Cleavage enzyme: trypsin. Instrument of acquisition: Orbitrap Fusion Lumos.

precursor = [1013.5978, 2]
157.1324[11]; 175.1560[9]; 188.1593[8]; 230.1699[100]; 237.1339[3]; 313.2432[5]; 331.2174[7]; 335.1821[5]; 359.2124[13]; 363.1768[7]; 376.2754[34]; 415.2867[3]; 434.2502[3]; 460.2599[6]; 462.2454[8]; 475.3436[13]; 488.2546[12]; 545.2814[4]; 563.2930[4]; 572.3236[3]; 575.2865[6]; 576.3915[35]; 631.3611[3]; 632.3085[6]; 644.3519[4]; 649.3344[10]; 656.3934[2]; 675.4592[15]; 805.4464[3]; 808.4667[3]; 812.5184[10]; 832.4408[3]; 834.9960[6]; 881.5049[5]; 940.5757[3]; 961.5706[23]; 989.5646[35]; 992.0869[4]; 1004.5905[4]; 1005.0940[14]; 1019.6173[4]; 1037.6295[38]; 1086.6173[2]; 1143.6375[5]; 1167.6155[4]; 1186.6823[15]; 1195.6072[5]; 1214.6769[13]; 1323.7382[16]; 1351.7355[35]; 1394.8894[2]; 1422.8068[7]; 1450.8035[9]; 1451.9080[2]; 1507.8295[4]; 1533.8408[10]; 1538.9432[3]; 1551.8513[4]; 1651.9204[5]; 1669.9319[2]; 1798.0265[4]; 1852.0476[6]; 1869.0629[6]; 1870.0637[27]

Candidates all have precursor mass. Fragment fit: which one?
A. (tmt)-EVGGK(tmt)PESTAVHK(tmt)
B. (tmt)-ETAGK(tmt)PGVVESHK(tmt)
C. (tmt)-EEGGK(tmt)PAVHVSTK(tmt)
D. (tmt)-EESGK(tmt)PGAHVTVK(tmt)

(tmt)-EESGK(tmt)PGAHVTVK(tmt), option D.

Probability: 99%
Fragment matches: 230.1699: cleaved tag, 237.1339: internal-HV, 331.2174: a1, 359.2124: b1, 363.1768: internal-PGAH, 376.2754: y1, 415.2867: internal-GK(tmt), 460.2599: a2, 462.2454: internal-PGAHV, 475.3436: y2, 488.2546: b2, 563.2930: internal-PGAHVT, 572.3236: b7^2+, 575.2865: b3, 576.3915: y3, 631.3611: internal-ESGK(tmt), 632.3085: b4, 675.4592: y4, 812.5184: y5, 940.5757: y7, 961.5706: a5, 989.5646: b5, 1004.5905: parent-H2O^2+, 1019.6173: y8-H2O, 1037.6295: y8, 1086.6173: b6, 1143.6375: b7, 1186.6823: a8, 1214.6769: b8, 1323.7382: a9, 1351.7355: b9, 1394.8894: y9, 1422.8068: a10, 1450.8035: b10, 1451.9080: y10, 1533.8408: b11-H2O, 1538.9432: y11, 1551.8513: b11